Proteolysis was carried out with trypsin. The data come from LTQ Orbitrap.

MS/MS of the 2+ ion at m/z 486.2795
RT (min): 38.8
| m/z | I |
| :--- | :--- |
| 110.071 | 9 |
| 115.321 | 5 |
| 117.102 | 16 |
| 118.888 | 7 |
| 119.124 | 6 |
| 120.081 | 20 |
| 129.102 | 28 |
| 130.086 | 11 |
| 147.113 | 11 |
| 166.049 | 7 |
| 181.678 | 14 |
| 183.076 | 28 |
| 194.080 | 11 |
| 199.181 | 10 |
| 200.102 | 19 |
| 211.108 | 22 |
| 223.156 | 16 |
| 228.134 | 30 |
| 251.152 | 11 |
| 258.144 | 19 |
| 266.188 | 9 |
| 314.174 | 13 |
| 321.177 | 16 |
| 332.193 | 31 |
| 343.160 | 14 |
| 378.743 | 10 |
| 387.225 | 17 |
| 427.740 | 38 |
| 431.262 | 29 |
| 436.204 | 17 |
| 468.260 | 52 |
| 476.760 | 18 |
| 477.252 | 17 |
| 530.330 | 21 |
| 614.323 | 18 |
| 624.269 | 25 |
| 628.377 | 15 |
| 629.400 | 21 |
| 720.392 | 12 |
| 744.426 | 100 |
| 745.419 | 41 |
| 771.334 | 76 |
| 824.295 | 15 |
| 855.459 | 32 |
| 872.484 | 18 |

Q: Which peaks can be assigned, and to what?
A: y1-H2O+ at 129.102, y1-NH3+ at 130.086, y1+ at 147.113, b2-NH3+ at 211.108, b2+ at 228.134, y2-NH3+ at 258.144, internal DVV at 314.174, y3+ at 332.193, b3+ at 343.160, y8-H2O++ at 427.740, y4+ at 431.262, y5+ at 530.330, y6+ at 629.400, y7+ at 744.426, y8-NH3+ at 855.459, y8+ at 872.484

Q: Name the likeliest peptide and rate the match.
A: VQDVVVGQK (confidence 0.99)

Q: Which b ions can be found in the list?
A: b2 and b3.

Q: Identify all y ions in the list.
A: y1, y3, y4, y5, y6, y7 and y8.

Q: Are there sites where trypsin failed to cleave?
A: No missed sites.

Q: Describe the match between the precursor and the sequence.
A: Theory gives m/z 486.2796; the error is then -0.3 ppm.